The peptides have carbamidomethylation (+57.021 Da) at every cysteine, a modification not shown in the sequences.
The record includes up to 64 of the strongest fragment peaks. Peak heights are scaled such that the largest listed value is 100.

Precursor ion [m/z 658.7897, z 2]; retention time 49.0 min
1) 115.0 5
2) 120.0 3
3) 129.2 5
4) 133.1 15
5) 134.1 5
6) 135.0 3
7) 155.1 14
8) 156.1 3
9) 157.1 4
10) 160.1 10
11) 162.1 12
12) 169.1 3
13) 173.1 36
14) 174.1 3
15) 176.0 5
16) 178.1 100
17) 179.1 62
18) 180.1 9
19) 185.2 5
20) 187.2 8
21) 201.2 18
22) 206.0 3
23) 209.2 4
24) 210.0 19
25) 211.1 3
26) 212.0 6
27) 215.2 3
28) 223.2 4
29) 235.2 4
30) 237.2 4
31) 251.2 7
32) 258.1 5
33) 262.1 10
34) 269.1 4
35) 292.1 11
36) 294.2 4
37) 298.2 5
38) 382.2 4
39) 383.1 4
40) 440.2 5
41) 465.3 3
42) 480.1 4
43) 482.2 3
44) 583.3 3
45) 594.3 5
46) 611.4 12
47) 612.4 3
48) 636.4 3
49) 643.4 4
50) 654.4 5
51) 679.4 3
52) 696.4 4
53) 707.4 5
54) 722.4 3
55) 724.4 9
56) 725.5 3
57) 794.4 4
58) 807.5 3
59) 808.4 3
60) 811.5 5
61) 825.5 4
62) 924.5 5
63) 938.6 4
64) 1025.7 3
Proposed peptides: {"AEGNGNMHITLC": "confident, 99%"}
Monoisotopic mass: 1315.5649 Da
Error: -0.0 ppm
Matched intensity: 19%
Backbone bonds with an ion: 6 of 11
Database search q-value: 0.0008
Observed mass: 1315.565 Da
Peptide ends: one end was not made by the enzyme
Peak labels: 292.1 [y2 +LC]; 643.4 [y5 +HIT]; 201.2 [b2 +AE]; 258.1 [b3 +G]; 811.5 [b8]; 924.5 [b9 +I]; 1025.7 [b10 +T]; 162.1 [y1-NH3]; 794.4 [b8-NH3]; 173.1 [a2]

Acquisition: Protease used: trypsin. The data were collected using HCD fragmentation. Fragment masses are of low resolution, good to about 0.5 m/z.